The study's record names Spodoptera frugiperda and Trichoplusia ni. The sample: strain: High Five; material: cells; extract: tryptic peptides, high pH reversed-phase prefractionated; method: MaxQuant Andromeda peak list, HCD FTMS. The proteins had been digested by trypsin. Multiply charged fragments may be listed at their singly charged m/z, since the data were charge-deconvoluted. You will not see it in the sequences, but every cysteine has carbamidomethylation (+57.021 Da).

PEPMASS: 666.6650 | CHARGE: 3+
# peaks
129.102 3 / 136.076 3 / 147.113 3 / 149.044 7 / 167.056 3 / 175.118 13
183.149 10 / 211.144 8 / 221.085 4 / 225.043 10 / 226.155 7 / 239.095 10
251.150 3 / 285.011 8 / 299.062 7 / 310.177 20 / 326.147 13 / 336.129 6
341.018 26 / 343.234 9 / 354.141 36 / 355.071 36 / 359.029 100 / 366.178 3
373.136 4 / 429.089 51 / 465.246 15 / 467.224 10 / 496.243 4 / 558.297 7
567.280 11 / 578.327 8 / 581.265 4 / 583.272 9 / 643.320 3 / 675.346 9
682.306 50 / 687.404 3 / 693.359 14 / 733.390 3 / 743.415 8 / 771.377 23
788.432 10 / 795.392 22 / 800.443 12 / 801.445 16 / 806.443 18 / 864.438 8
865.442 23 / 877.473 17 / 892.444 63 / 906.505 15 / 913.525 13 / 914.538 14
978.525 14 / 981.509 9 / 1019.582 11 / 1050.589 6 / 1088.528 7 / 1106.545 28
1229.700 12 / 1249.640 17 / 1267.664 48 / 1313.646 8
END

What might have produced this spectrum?
EVVHIDIANDPLN[Deamidated]AADYK, firm, 99%

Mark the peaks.
| m/z | ion |
|---|---|
| 892.444 | y8 |
| 682.306 | y6 |
| 1106.545 | b10 |
| 795.392 | y7 |
| 310.177 | y2 |
| 806.443 | b7 |
| 877.473 | b8 |
| 465.246 | b4 |
| 693.359 | b6 |
| 567.280 | y5 |
| 788.432 | b7-H2O |
| 675.346 | b6-H2O |
| 583.272 | internal-PLN[Deamidated]AAD |
| 578.327 | b5 |
| 1088.528 | b10-H2O |
| 373.136 | internal-N[Deamidated]AAD |
| 496.243 | y4 |
| 129.102 | y1-H2O |
| 136.076 | imm Y |
| 366.178 | internal-HID |
| 147.113 | y1 |

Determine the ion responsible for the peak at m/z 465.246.
What appears at m/z 465.246 is b4, namely the first 4 residues (EVVH), charge 1+.

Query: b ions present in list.
b4, b5, b6, b7, b8 and b10.